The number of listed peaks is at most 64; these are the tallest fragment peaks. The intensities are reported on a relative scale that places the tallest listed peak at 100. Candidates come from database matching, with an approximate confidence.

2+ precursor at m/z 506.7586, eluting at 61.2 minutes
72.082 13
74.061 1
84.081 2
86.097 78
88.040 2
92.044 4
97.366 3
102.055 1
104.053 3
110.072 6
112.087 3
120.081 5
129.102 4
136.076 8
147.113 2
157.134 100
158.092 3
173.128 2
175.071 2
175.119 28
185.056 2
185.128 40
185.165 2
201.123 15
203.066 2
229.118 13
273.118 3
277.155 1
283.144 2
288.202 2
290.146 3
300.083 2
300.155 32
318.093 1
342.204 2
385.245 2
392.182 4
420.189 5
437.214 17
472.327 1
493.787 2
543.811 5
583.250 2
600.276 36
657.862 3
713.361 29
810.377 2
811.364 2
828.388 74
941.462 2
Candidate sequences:
1. ALDLYFDR (99%)
Mods: none
Calculated mass: 1011.5025 Da
Precursor error: +0.1 ppm
Matched intensity: 88%
Bonds covered: 6 of 7
Protein match: Aminopeptidase N (Pden_4053, A1B9C5)
Species: Paracoccus denitrificans
Precursor neutral mass: 1011.503 Da
Matched peaks: 86.10 [immonium L/I] | 88.04 [immonium D] | 112.09 [immonium R-NH3] | 120.08 [immonium F] | 136.08 [immonium Y] | 157.13 [a2] | 158.09 [y1-NH3] | 175.12 [y1] | 185.13 [b2] | 201.12 [LD-CO internal] | 229.12 [LD internal] | 273.12 [y2-NH3] | 277.16 [LY internal] | 290.15 [y2] | 300.16 [b3] | 342.20 [LDL internal] | 392.18 [DLY internal] | 420.19 [y3-NH3] | 437.21 [y3] | 583.25 [y4-NH3] | 600.28 [y4] | 713.36 [y5] | 810.38 [y6-H2O] | 811.36 [y6-NH3] | 828.39 [y6]

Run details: organism=Paracoccus denitrificans SD1. The sample: material: cells. Digestion protease: trypsin. Setup: Orbitrap Exploris 480, HCD.